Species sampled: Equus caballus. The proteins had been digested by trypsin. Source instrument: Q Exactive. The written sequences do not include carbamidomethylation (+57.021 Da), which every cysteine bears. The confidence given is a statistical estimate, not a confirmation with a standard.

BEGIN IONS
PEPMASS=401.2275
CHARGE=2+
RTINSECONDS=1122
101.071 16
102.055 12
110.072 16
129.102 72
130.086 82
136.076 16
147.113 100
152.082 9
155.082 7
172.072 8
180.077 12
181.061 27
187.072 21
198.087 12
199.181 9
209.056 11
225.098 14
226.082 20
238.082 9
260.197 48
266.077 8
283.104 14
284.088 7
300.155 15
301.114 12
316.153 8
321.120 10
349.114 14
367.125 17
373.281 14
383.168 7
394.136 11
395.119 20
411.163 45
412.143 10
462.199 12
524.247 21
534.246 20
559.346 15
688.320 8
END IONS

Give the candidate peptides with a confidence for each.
{"QNGEILK": "firm, 99%"}

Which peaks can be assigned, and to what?
| m/z | ion |
|---|---|
| 101.071 | a1 |
| 102.055 | immonium E |
| 129.102 | y1-H2O |
| 130.086 | y1-NH3 |
| 147.113 | y1 |
| 172.072 | NG internal |
| 187.072 | GE internal |
| 225.098 | b2-H2O |
| 226.082 | b2-NH3 |
| 260.197 | y2 |
| 283.104 | b3-NH3 |
| 300.155 | GEI internal |
| 301.114 | NGE internal |
| 373.281 | y3 |
| 411.163 | b4-H2O |
| 412.143 | b4-NH3 |
| 524.247 | b5-H2O |
| 559.346 | y5 |